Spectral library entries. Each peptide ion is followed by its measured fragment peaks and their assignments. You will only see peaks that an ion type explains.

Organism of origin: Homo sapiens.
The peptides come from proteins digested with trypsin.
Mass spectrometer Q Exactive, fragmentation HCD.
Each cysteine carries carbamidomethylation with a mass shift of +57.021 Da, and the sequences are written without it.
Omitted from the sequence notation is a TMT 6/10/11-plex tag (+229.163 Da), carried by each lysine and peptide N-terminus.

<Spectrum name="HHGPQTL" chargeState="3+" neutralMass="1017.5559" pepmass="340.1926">
<mz_array>281.1585 367.2295 230.1705 252.6477 561.3107 504.2890 132.1022 476.2935 155.0816 226.1189 329.6843 393.7141 195.0879 435.2329 233.1495 420.1993 283.1402 198.1240</mz_array>
<intensity_array>100 86 55 45 40 28 18 16 14 12 12 9 8 7 3 3 3 2</intensity_array>
<ann>"b(3)++" "b(1)+" "cleaved tag" "b(2)++" "b(3)+" "b(2)+" "y(1)+" "a(2)+" "int. GP" "int. PQ" "b(4)++" "b(5)++" "int. HG" "b(6)-H2O++" "y(2)+" "int. HGPQ" "int. GPQ" "int. PQ-CO"</ann>
</Spectrum>
Chance of being right: 0.95